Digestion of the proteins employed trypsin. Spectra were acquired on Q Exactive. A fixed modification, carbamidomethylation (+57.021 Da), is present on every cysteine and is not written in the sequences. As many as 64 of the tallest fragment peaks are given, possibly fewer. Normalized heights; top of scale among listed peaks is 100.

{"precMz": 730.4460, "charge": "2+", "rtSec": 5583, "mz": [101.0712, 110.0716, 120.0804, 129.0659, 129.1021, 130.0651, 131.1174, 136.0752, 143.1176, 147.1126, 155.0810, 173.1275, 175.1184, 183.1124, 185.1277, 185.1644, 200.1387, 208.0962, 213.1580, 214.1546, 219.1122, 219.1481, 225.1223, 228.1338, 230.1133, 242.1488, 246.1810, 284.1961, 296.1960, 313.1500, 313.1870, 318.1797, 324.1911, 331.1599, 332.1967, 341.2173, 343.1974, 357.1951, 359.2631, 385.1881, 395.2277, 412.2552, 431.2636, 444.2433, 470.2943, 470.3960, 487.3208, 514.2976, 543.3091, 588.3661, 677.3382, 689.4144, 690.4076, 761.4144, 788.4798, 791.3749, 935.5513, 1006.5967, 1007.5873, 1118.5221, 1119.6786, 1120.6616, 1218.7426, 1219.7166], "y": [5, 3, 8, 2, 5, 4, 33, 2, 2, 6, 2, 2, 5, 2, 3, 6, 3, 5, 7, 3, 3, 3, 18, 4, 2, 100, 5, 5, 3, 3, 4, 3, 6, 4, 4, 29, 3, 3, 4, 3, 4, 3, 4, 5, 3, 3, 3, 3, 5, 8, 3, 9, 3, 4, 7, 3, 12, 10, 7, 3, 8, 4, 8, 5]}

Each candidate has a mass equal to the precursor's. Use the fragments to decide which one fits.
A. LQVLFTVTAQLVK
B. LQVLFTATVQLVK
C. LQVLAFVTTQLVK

Answer: C
Matched b and y ions: 9 for A, 9 for B and 13 for C.

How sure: 99%
Peak annotations: 101.0712 = immonium Q, 120.0804 = immonium F, 129.1021 = y1-18, 147.1126 = y1, 185.1277 = internal LA, 185.1644 = internal VL-28, 200.1387 = internal QV-28, 213.1580 = internal VL, 214.1546 = a2, 219.1122 = internal AF, 225.1223 = b2-17, 228.1338 = internal QV, 230.1133 = internal TQ, 242.1488 = b2, 246.1810 = y2, 284.1961 = internal VLA, 313.1500 = internal TTQ-18, 318.1797 = internal AFV, 324.1911 = b3-17, 331.1599 = internal TTQ, 332.1967 = internal LAF, 341.2173 = b3, 343.1974 = internal TQL, 359.2631 = y3, 412.2552 = internal QVLA, 431.2636 = internal VLAF, 444.2433 = internal TTQL, 470.2943 = y4-17, 487.3208 = y4, 588.3661 = y5, 689.4144 = y6, 788.4798 = y7, 935.5513 = y8, 1006.5967 = y9, 1119.6786 = y10, 1218.7426 = y11